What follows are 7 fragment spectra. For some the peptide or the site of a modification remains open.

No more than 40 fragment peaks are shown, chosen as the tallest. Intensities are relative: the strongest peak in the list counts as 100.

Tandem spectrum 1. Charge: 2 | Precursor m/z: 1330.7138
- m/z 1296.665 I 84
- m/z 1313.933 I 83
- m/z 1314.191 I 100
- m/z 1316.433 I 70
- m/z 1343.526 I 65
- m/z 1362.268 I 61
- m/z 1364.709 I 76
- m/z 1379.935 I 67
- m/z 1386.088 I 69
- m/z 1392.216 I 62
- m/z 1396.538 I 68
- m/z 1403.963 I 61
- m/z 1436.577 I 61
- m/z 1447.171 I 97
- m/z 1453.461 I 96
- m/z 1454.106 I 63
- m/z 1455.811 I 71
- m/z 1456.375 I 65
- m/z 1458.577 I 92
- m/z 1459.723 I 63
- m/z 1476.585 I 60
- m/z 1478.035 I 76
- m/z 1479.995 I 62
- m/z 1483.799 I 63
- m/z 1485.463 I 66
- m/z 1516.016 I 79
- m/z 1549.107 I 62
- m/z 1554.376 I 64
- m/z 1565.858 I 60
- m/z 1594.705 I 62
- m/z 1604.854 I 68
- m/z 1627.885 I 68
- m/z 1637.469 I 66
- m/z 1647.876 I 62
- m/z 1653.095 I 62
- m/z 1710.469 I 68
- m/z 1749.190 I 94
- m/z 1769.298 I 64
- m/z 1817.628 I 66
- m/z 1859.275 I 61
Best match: no confident match

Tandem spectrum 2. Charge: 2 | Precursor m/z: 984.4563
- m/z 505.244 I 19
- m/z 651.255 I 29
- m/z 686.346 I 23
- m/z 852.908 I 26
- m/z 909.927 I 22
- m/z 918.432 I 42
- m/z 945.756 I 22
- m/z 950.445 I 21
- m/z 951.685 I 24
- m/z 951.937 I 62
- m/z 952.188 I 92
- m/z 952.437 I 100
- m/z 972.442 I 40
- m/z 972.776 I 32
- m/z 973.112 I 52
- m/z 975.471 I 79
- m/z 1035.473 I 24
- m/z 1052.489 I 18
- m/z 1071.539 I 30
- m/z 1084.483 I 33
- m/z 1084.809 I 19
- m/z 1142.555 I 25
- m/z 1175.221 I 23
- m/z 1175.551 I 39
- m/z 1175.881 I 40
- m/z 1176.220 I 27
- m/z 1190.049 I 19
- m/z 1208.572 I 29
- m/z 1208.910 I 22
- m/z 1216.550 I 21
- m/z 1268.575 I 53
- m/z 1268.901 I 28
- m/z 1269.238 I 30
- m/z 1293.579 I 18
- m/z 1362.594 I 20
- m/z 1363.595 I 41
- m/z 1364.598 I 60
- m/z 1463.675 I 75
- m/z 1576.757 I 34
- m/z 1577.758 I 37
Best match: no confident match

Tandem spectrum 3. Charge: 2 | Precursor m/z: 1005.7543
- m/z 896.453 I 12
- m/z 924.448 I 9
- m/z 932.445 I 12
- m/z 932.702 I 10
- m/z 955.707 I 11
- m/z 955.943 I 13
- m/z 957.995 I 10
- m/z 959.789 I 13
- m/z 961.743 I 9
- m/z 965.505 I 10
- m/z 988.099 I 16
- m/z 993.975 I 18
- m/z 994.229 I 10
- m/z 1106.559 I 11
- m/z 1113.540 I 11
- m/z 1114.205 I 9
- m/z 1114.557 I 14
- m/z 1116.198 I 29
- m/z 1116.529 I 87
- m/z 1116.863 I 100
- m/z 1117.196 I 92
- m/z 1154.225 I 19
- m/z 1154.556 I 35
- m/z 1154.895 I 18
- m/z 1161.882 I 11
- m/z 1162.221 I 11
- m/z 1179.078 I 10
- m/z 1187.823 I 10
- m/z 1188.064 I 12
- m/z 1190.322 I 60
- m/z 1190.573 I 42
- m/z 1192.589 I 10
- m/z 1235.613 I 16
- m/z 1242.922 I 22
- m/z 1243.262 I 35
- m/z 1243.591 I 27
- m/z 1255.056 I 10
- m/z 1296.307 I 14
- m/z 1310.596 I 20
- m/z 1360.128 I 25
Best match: unknown

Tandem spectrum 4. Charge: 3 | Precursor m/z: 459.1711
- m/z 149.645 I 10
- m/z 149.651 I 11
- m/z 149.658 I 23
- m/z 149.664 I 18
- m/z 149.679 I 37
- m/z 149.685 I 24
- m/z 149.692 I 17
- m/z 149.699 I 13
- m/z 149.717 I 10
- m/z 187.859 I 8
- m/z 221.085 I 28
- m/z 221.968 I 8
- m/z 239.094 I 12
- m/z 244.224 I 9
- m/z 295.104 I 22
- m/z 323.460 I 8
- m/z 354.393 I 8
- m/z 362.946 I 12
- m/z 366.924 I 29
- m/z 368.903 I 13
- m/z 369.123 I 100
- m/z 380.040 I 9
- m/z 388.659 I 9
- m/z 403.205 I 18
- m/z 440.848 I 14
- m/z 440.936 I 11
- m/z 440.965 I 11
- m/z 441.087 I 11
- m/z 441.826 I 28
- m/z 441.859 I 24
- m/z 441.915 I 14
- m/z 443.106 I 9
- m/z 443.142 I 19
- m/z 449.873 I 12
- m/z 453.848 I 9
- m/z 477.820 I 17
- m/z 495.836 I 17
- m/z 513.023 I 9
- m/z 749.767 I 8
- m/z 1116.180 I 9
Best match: unknown

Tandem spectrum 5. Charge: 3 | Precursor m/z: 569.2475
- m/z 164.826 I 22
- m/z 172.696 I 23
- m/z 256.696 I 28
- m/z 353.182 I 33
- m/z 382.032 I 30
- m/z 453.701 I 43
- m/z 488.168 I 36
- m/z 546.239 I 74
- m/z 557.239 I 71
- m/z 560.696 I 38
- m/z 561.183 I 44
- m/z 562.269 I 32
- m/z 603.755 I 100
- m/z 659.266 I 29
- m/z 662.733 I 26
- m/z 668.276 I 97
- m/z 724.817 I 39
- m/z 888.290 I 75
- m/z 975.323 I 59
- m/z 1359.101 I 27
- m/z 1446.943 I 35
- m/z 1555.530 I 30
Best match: EQLEDGQRDESEDR
Certainty: probable
Calculated mass: 1704.7187 Da; Matched intensity: 42%; Bond coverage: 5 of 13; Order taken from the database: E1-Q2, G6-Q7, R8-R14
What each peak is:
- m/z 164.826 I 22 unknown
- m/z 172.696 I 23 unknown
- m/z 256.696 I 28 unknown
- m/z 353.182 I 33 b3-H2O
- m/z 382.032 I 30 unknown
- m/z 453.701 I 43 y7++
- m/z 488.168 I 36 unknown
- m/z 546.239 I 74 y9++
- m/z 557.239 I 71 unknown
- m/z 560.696 I 38 unknown
- m/z 561.183 I 44 unknown
- m/z 562.269 I 32 unknown
- m/z 603.755 I 100 y10++
- m/z 659.266 I 29 y11-H2O++
- m/z 662.733 I 26 unknown
- m/z 668.276 I 97 y11++
- m/z 724.817 I 39 y12++
- m/z 888.290 I 75 unknown
- m/z 975.323 I 59 unknown
- m/z 1359.101 I 27 unknown
- m/z 1446.943 I 35 unknown
- m/z 1555.530 I 30 unknown

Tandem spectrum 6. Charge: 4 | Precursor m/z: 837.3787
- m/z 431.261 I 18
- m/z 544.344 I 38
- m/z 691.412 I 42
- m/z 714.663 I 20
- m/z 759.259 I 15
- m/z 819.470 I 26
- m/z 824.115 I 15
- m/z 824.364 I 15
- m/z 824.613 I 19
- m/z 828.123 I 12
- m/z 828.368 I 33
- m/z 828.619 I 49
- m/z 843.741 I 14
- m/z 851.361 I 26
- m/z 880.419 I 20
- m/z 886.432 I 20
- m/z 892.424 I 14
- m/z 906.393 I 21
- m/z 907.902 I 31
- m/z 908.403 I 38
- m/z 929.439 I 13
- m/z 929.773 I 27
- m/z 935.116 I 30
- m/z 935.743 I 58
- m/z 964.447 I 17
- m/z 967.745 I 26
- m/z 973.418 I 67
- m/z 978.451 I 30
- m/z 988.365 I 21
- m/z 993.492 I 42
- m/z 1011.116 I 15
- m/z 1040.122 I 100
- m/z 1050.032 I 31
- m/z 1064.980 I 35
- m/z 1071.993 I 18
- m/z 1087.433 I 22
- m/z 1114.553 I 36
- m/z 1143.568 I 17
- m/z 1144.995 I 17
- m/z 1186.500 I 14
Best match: none found

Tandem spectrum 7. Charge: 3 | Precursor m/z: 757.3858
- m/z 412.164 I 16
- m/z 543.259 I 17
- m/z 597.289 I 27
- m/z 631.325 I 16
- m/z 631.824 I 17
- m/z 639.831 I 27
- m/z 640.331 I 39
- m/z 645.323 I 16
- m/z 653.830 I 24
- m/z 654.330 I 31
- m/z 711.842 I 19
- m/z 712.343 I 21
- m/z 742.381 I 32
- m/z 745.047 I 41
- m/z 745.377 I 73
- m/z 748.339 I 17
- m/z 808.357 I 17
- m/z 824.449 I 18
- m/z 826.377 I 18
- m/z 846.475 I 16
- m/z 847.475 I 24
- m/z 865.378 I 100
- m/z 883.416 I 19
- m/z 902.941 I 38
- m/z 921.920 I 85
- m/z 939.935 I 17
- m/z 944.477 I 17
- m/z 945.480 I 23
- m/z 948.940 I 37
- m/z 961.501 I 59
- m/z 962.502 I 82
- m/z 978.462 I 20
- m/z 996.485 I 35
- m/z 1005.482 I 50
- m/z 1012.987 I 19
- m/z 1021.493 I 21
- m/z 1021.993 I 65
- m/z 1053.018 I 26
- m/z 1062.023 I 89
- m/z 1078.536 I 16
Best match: NVVNHFIAWMDYTKGTFVK
Certainty: possible
Alternatives: KPKPVQETQDTAASRETNNR [unlikely]
What each peak is, assuming the first:
- m/z 412.164 I 16 unknown
- m/z 543.259 I 17 unknown
- m/z 597.289 I 27 unknown
- m/z 631.325 I 16 unknown
- m/z 631.824 I 17 unknown
- m/z 639.831 I 27 unknown
- m/z 640.331 I 39 unknown
- m/z 645.323 I 16 unknown
- m/z 653.830 I 24 unknown
- m/z 654.330 I 31 unknown
- m/z 711.842 I 19 unknown
- m/z 712.343 I 21 unknown
- m/z 742.381 I 32 unknown
- m/z 745.047 I 41 unknown
- m/z 745.377 I 73 unknown
- m/z 748.339 I 17 unknown
- m/z 808.357 I 17 unknown
- m/z 824.449 I 18 b7
- m/z 826.377 I 18 unknown
- m/z 846.475 I 16 unknown
- m/z 847.475 I 24 unknown
- m/z 865.378 I 100 unknown
- m/z 883.416 I 19 unknown
- m/z 902.941 I 38 unknown
- m/z 921.920 I 85 unknown
- m/z 939.935 I 17 unknown
- m/z 944.477 I 17 unknown
- m/z 945.480 I 23 unknown
- m/z 948.940 I 37 unknown
- m/z 961.501 I 59 unknown
- m/z 962.502 I 82 unknown
- m/z 978.462 I 20 unknown
- m/z 996.485 I 35 unknown
- m/z 1005.482 I 50 unknown
- m/z 1012.987 I 19 b17++
- m/z 1021.493 I 21 unknown
- m/z 1021.993 I 65 unknown
- m/z 1053.018 I 26 unknown
- m/z 1062.023 I 89 unknown
- m/z 1078.536 I 16 y18++

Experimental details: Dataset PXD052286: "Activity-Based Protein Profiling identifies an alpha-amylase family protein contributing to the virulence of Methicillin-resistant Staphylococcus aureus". Derived from Staphylococcus aureus. Enzyme used for proteolysis: trypsin. For these measurements the instrument was LTQ Orbitrap and fragmentation was done by CID.